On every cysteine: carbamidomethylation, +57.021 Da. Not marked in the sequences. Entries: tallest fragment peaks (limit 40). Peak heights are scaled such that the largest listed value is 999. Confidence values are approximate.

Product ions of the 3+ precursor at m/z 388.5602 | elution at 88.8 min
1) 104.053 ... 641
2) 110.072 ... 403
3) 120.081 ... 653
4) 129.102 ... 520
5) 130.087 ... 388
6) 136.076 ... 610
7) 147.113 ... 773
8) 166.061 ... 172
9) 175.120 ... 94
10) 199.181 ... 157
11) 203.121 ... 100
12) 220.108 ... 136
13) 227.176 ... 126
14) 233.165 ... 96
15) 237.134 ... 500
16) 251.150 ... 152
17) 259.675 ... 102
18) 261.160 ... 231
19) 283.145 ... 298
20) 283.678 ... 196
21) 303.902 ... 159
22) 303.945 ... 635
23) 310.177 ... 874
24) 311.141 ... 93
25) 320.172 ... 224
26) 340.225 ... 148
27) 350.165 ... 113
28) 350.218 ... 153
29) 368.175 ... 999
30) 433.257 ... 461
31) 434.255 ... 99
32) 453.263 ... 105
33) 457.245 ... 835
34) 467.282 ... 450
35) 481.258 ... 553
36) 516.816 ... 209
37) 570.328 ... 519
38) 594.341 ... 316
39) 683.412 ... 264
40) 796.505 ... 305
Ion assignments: 147.113 (y1 +K), 310.177 (y2 +Y), 457.245 (y3 +F), 570.328 (y4 +L), 683.412 (y5 +L), 796.505 (y6 +I), 467.282 (y7++ +H), 516.816 (y8++ +V), 368.175 (b3 +MVH), 481.258 (b4 +I), 594.341 (b5 +L), 129.102 (y1-H2O), 130.087 (y1-NH3), 350.165 (b3-H2O), 203.121 (a2), 453.263 (a4), 199.181 (int. IL-CO), 227.176 (int. IL), 233.165 (int. LF-CO), 237.134 (int. VH), 251.150 (int. HI), 261.160 (int. LF), 283.145 (int. FY-CO), 311.141 (int. FY), 350.218 (int. VHI), 104.053 (imm. M), 110.072 (imm. H), 120.081 (imm. F), 136.076 (imm. Y)
Likeliest peptide: MVHILLFYK
Match probability: 0.99
Chemical formula: C58H90N12O11S; Theoretical neutral mass: 1162.6573 Da; Error: +1.3 ppm; Protein: 26S proteasome non-ATPase regulatory subunit 10 (Psmd10, Q9Z2X2); Position in protein: 154-162; Neutral mass: 1162.659 Da; Residues the ladder does not order: none

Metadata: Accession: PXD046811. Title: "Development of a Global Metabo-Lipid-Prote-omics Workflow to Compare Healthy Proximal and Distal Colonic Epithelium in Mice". Organism of origin: Mus musculus. enzyme=trypsin. The instrument in this experiment was Q Exactive HF-X; ions were fragmented by HCD.